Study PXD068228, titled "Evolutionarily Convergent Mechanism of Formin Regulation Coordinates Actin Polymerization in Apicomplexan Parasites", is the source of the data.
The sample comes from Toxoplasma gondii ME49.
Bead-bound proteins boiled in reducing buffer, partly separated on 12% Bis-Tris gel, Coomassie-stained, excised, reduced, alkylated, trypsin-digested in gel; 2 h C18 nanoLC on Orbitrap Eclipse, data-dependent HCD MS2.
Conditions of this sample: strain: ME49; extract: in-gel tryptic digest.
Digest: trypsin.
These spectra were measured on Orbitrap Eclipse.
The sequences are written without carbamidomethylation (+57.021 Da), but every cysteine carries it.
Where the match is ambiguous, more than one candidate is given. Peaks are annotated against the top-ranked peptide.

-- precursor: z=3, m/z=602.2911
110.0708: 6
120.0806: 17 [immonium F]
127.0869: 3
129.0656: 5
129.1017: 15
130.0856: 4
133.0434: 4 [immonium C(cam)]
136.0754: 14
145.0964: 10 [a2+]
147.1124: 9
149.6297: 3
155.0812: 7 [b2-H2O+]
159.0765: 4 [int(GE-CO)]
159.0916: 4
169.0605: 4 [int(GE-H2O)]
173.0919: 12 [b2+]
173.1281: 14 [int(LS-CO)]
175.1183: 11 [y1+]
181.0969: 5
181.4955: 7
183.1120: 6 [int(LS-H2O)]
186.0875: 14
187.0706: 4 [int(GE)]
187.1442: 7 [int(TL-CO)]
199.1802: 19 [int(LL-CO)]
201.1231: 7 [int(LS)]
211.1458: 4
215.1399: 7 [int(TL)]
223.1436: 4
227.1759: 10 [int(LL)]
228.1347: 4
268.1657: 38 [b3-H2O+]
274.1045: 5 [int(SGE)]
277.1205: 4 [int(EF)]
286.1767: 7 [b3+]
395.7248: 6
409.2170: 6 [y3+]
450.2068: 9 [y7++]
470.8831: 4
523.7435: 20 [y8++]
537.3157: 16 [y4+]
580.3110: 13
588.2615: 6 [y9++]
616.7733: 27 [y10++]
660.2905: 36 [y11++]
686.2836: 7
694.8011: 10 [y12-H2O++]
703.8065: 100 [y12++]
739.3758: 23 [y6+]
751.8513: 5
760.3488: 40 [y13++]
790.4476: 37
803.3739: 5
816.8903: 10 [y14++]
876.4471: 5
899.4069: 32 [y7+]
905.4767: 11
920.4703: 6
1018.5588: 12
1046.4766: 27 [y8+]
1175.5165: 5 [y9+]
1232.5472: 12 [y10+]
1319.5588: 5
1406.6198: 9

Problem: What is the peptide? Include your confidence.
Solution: ATLLSSGEFCSDKFSR [confident, 99%]

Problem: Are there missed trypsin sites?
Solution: 1, namely after K13.